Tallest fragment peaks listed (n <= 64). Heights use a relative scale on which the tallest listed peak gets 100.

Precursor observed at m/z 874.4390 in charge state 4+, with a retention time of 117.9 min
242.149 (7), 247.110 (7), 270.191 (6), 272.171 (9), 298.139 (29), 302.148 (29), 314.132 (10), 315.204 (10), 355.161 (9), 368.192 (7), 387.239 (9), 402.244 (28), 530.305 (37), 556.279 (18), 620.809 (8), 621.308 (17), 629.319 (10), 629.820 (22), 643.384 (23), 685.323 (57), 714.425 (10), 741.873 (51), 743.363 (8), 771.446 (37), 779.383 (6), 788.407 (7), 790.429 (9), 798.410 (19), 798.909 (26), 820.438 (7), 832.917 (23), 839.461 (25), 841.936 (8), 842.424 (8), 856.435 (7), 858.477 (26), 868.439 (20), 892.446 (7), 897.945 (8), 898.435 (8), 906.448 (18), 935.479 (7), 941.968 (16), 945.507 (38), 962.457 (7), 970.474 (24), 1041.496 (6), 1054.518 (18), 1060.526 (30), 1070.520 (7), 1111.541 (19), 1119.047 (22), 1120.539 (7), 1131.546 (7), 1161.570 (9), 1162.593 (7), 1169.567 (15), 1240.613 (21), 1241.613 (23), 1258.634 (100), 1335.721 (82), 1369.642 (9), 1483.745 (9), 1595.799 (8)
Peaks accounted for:
y4	402.24
y5 +Q	530.31
y6 +L	643.38
y7 +A	714.43
y8 +G	771.45
y9 +S	858.48
y10 +S	945.51
y11 +D	1060.53
y12 +T	1161.57
y13 +P	1258.63
y13(2+)	629.82
y18(2+)	842.42
b2 +RL	270.19
b7	790.43
b10(2+) +TGY	556.28
b11 +E	1240.61
b11(2+)	620.81
b12 +E	1369.64
b12(2+)	685.32
b13(2+) +L	741.87
b14 +L	1595.80
b14(2+)	798.41
b15(2+) +S	841.94
b16(2+) +E	906.45
b17(2+) +A	941.97
b18(2+) +G	970.47
b20(2+) +PA	1054.52
b21(2+) +E	1119.05
y13-NH3	1241.61
y13-NH3(2+)	621.31
y19-NH3(2+)	898.44
b15-H2O(2+)	832.92
b16-NH3(2+)	897.95
int(LQ)	242.15
int(PAE)	298.14
int(PTD)	314.13
int(EAGP)	355.16
b14(2+) iso1	798.91
Rank 1: RLPHNATTGYEELLSEAGPAEPTDSSGALQGGLR, strong, 90%
Chemical formula: C148H236N44O54
Monoisotopic mass: 3493.7074 Da
Error: +5.6 ppm
Intensity explained: 71%
Bond coverage: 22 of 33
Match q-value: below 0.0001
Source protein: Protein bassoon (Bsn, O88737)
Order not fixed by the main ion series: R1-L2, P3-T7, T8-Y10, P19-A20, G31-R34

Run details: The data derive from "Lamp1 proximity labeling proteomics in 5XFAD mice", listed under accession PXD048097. Species of origin: Mus musculus. Recorded for this sample: treatment: proximity labeling with Lamp1 bait. The proteins had been digested by trypsin. Recorded with HCD fragmentation (instrument: Q Exactive).